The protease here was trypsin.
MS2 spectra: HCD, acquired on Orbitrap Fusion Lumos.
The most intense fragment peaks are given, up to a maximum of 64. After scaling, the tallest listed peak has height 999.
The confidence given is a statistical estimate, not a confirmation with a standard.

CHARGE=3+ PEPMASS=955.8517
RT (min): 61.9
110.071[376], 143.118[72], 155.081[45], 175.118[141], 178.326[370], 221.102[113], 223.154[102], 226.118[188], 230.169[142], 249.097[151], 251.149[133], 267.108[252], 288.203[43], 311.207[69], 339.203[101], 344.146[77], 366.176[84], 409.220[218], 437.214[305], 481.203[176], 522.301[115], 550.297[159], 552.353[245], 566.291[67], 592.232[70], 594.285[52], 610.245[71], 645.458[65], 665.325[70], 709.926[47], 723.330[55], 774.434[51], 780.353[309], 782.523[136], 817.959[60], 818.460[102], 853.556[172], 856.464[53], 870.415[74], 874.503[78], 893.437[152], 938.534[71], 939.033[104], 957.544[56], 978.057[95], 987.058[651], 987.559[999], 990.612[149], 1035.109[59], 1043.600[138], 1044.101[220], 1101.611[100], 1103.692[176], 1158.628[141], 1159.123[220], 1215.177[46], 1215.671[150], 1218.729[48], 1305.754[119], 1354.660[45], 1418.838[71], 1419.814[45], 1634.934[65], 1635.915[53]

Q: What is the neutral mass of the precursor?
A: That works out to 2864.533 Da: (m/z − 1.00728) × 3.

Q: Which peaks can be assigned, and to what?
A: {"imm(H)": 110.071, "a2": 143.118, "internal PG": 155.081, "y1": 175.118, "internal HL-CO": 223.154, "internal PGA": 226.118, "tag ion": 230.169, "internal EH-H2O": 249.097, "internal HL": 251.149, "internal EH": 267.108, "y2": 288.203, "internal LPGA": 339.203, "internal LDD": 344.146, "internal VEH": 366.176, "a4": 409.220, "b4": 437.214, "internal HLDD": 481.203, "a5": 522.301, "b5": 550.297, "y7(2+)": 552.353, "y3": 645.458, "b6": 665.325, "y10(2+)": 709.926, "b7": 780.353, "y4": 782.523, "y12(2+)": 817.959, "y12(2+) M+1": 818.460, "y5": 853.556, "y13(2+)": 874.503, "b8": 893.437, "y15(2+)": 938.534, "y15(2+) M+1": 939.033, "y16-H2O(2+)": 978.057, "y16(2+)": 987.058, "y16(2+) M+1": 987.559, "y6": 990.612, "y17(2+)": 1043.600, "y17(2+) M+1": 1044.101, "y7": 1103.692, "y19(2+)": 1158.628, "y19(2+) M+1": 1159.123, "y20(2+)": 1215.177, "y8": 1218.729, "y9": 1305.754, "y10": 1418.838, "y12": 1634.934}

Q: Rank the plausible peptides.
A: {"AVEHLDDLPGALSELSDLHAHK[+229.1629]LR": "near certain"}

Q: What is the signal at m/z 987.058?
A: What appears at m/z 987.058 is y16(2+), namely the last 16 residues (PGALSELSDLHAHKLR), charge 2+.

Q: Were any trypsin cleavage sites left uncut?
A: Yes, 1; the enzyme did not cut after K22.